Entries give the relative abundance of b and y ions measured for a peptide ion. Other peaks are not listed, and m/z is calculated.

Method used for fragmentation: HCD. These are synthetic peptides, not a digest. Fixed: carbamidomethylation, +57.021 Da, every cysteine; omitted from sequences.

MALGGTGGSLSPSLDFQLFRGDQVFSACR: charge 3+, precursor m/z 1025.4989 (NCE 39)
m/z 865.925: 100 "y14^2+"
m/z 867.414: 59 "y7"
m/z 203.085: 53 "b2"
m/z 1072.023: 52 "y18^2+"
m/z 175.119: 43 "y1"
m/z 1115.539: 26 "y19^2+"
m/z 1039.463: 23 "y9"
m/z 1272.619: 17 "y23^2+"
m/z 640.287: 15 "y5"
m/z 1116.535: 14 "b13"
m/z 923.439: 13 "y15^2+"
m/z 1215.597: 12 "y21^2+"
m/z 1244.108: 12 "y22^2+"
m/z 1172.081: 11 "y20^2+"
m/z 316.169: 9 "b3"
m/z 406.187: 9 "y3"
m/z 493.219: 8 "y4"
m/z 1380.164: 8 "y26^2+"
m/z 739.356: 8 "y6"
m/z 1323.142: 6 "y24^2+"
m/z 335.150: 6 "y2"
m/z 1342.632: 5 "y11"
m/z 982.441: 4 "y8"
m/z 598.285: 4 "y10^2+"
m/z 1023.497: 4 "y17^2+"
m/z 728.362: 4 "y12^2+"

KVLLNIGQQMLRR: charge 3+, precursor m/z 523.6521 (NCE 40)
m/z 671.393: 100 "y11^2+"
m/z 175.119: 62 "y1"
m/z 720.927: 48 "y12^2+"
m/z 614.851: 43 "y10^2+"
m/z 558.309: 31 "y9^2+"
m/z 501.287: 8 "y8^2+"
m/z 444.745: 6 "y7^2+"
m/z 888.483: 6 "y7"
m/z 228.171: 5 "b2"
m/z 1115.610: 3 "y9"
m/z 341.255: 2 "b3"
m/z 352.205: 2 "y5^2+"
m/z 575.345: 2 "y4"

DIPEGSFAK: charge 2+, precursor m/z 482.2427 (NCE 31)
m/z 368.187: 100 "y7^2+"
m/z 735.367: 57 "y7"
m/z 509.272: 25 "y5"
m/z 638.314: 24 "y6"
m/z 229.118: 7 "b2"
m/z 147.113: 5 "y1"
m/z 365.218: 4 "y3"
m/z 218.150: 3 "y2"
m/z 452.250: 2 "y4"

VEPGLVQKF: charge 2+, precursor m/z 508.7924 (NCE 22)
m/z 394.737: 100 "y7^2+"
m/z 788.466: 65 "y7"
m/z 229.118: 37 "b2"
m/z 426.253: 8 "b8^2+"
m/z 166.086: 5 "y1"
m/z 459.258: 5 "y8^2+"
m/z 496.277: 2 "b5"
m/z 691.414: 2 "y6"
m/z 851.499: 2 "b8"
m/z 521.308: 1 "y4"
m/z 294.181: 1 "y2"
m/z 917.509: 1 "y8"
m/z 723.404: 1 "b7"
m/z 422.240: 1 "y3"
m/z 595.345: 1 "b6"

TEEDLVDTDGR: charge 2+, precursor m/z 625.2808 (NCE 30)
m/z 1019.464: 100 "y9"
m/z 563.242: 86 "y5"
m/z 231.098: 86 "b2"
m/z 662.310: 84 "y6"
m/z 890.421: 59 "y8"
m/z 775.394: 44 "y7"
m/z 232.140: 36 "y2"
m/z 448.215: 32 "y4"
m/z 475.167: 23 "b4"
m/z 360.140: 12 "b3"
m/z 588.251: 9 "b5"
m/z 347.167: 5 "y3"
m/z 175.119: 3 "y1"
m/z 1148.507: 3 "y10"

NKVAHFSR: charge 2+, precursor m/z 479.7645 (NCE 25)
m/z 716.384: 100 "y6"
m/z 617.315: 94 "y5"
m/z 342.214: 40 "b3"
m/z 243.145: 35 "b2"
m/z 546.278: 26 "y4"
m/z 422.743: 20 "y7^2+"
m/z 409.219: 18 "y3"
m/z 413.251: 11 "b4"
m/z 550.310: 6 "b5"
m/z 358.696: 5 "y6^2+"
m/z 175.119: 5 "y1"
m/z 697.378: 2 "b6"

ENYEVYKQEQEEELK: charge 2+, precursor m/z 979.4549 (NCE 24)
m/z 1323.643: 100 "y10"
m/z 1032.484: 56 "y8"
m/z 536.199: 48 "b4"
m/z 635.267: 46 "b5"
m/z 849.860: 45 "b13^2+"
m/z 260.197: 45 "y2"
m/z 1160.579: 45 "y9"
m/z 857.912: 35 "y13^2+"
m/z 914.934: 28 "y14^2+"
m/z 1698.713: 25 "b13"
m/z 518.282: 24 "y4"
m/z 147.113: 24 "y1"
m/z 1422.711: 22 "y11"
m/z 775.383: 21 "y6"
m/z 798.330: 20 "b6"
m/z 776.380: 19 "y12^2+"
m/z 1054.484: 18 "b8"
m/z 407.156: 17 "b3"
m/z 389.239: 16 "y3"
m/z 244.093: 16 "b2"
m/z 904.426: 16 "y7"
m/z 647.325: 14 "y5"
m/z 1183.527: 14 "b9"
m/z 926.425: 13 "b7"
m/z 1440.628: 13 "b11"
m/z 1569.670: 12 "b12"
m/z 785.339: 12 "b12^2+"
m/z 1811.797: 11 "b14"
m/z 906.402: 11 "b14^2+"
m/z 1551.754: 10 "y12"
m/z 711.859: 9 "y11^2+"
m/z 1311.585: 9 "b10"
m/z 720.818: 8 "b11^2+"
m/z 580.793: 6 "y9^2+"

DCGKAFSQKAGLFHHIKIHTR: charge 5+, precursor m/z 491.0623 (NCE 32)
m/z 452.777: 100 "y7^2+"
m/z 302.187: 66 "y7^3+"
m/z 477.277: 54 "y12^3+"
m/z 413.226: 41 "y3"
m/z 276.065: 35 "b2"
m/z 715.412: 34 "y12^2+"
m/z 654.405: 33 "y5"
m/z 526.310: 33 "y4"
m/z 521.307: 30 "y8^2+"
m/z 453.598: 28 "y11^3+"
m/z 276.167: 27 "y2"
m/z 384.248: 27 "y6^2+"
m/z 207.116: 27 "y3^2+"
m/z 679.894: 27 "y11^2+"
m/z 519.976: 26 "y13^3+"
m/z 175.119: 25 "y1"
m/z 664.374: 24 "y17^3+"
m/z 347.874: 22 "y8^3+"
m/z 594.841: 16 "y9^2+"
m/z 767.489: 14 "y6"
m/z 327.706: 13 "y5^2+"
m/z 591.673: 13 "y15^3+"
m/z 263.658: 13 "y4^2+"
m/z 340.147: 10 "b6^2+"
m/z 640.695: 10 "y16^3+"
m/z 779.460: 9 "y13^2+"
m/z 532.218: 9 "b5"
m/z 396.896: 7 "y9^3+"
m/z 904.548: 7 "y7"
m/z 434.591: 6 "y10^3+"
m/z 679.287: 6 "b6"
m/z 333.086: 5 "b3"
m/z 461.181: 4 "b4"
m/z 774.375: 4 "b14^2+"
m/z 547.258: 3 "b10^2+"
m/z 894.377: 3 "b8"
m/z 887.005: 3 "y15^2+"
m/z 642.665: 2 "b17^3+"
m/z 766.319: 2 "b7"
m/z 516.586: 2 "b14^3+"
m/z 1088.565: 1 "b19^2+"
m/z 383.663: 1 "b7^2+"

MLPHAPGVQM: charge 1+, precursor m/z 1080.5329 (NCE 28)
m/z 531.260: 100 "y5"
m/z 550.281: 96 "b5"
m/z 836.408: 59 "y8"
m/z 602.297: 34 "y6"
m/z 479.243: 24 "b4"
m/z 803.423: 15 "b8"
m/z 931.482: 13 "b9"
m/z 278.117: 7 "y2"

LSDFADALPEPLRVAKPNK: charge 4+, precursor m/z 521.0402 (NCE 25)
m/z 624.875: 100 "y11^2+"
m/z 416.919: 23 "y11^3+"
m/z 720.320: 21 "b7"
m/z 511.827: 8 "y9^2+"
m/z 649.283: 6 "b6"
m/z 201.123: 5 "b2"
m/z 681.417: 5 "y12^2+"
m/z 774.449: 4 "y14^2+"
m/z 576.348: 3 "y10^2+"
m/z 454.614: 2 "y12^3+"
m/z 809.967: 2 "y15^2+"
m/z 716.935: 2 "y13^2+"
m/z 358.208: 2 "y3"
m/z 534.256: 2 "b5"
m/z 147.113: 2 "y1"
m/z 589.337: 1 "y16^3+"
m/z 883.502: 1 "y16^2+"
m/z 627.679: 1 "y17^3+"
m/z 316.150: 1 "b3"

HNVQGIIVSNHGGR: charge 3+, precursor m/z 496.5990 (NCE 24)
m/z 627.296: 100 "y6"
m/z 649.342: 85 "b6"
m/z 726.364: 79 "y7"
m/z 675.865: 61 "y13^2+"
m/z 762.426: 59 "b7"
m/z 618.844: 44 "y12^2+"
m/z 536.258: 35 "b5"
m/z 363.686: 34 "y7^2+"
m/z 839.448: 32 "y8"
m/z 252.109: 30 "b2"
m/z 420.228: 30 "y8^2+"
m/z 381.716: 27 "b7^2+"
m/z 325.174: 26 "b6^2+"
m/z 540.264: 26 "y5"
m/z 314.152: 26 "y6^2+"
m/z 569.310: 23 "y11^2+"
m/z 289.162: 22 "y3"
m/z 426.221: 21 "y4"
m/z 431.251: 13 "b8^2+"
m/z 505.281: 11 "y10^2+"
m/z 213.614: 10 "y4^2+"
m/z 600.318: 9 "b11^2+"
m/z 1009.554: 9 "y10"
m/z 479.236: 9 "b4"
m/z 861.494: 8 "b8"
m/z 268.632: 7 "b5^2+"
m/z 270.635: 6 "y5^2+"
m/z 351.178: 6 "b3"
m/z 1062.569: 5 "b10"
m/z 474.767: 4 "b9^2+"
m/z 476.770: 3 "y9^2+"
m/z 175.119: 3 "y1"
m/z 240.122: 3 "b4^2+"
m/z 628.828: 3 "b12^2+"
m/z 232.140: 2 "y2"
m/z 948.526: 2 "b9"

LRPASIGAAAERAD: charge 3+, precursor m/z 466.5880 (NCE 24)
m/z 561.263: 100 "y5"
m/z 632.300: 71 "y6"
m/z 383.732: 49 "b8^2+"
m/z 490.226: 49 "y4"
m/z 695.420: 44 "b7"
m/z 525.314: 36 "b5"
m/z 348.214: 35 "b7^2+"
m/z 766.457: 32 "b8"
m/z 760.358: 31 "y8"
m/z 638.398: 30 "b6"
m/z 316.654: 26 "y6^2+"
m/z 419.251: 22 "b9^2+"
m/z 703.337: 14 "y7"
m/z 361.183: 8 "y3"
m/z 281.135: 7 "y5^2+"
m/z 352.172: 7 "y7^2+"
m/z 380.683: 7 "y8^2+"
m/z 837.494: 7 "b9"
m/z 319.703: 5 "b6^2+"
m/z 270.192: 5 "b2"
m/z 454.769: 5 "b10^2+"
m/z 632.860: 4 "b13^2+"
m/z 597.341: 4 "b12^2+"
m/z 134.045: 3 "y1"
m/z 438.282: 2 "b4"
m/z 263.161: 2 "b5^2+"
m/z 564.786: 2 "y12^2+"
m/z 205.082: 1 "y2"
m/z 437.225: 1 "y9^2+"
m/z 519.291: 1 "b11^2+"
m/z 908.531: 1 "b10"
m/z 245.616: 1 "y4^2+"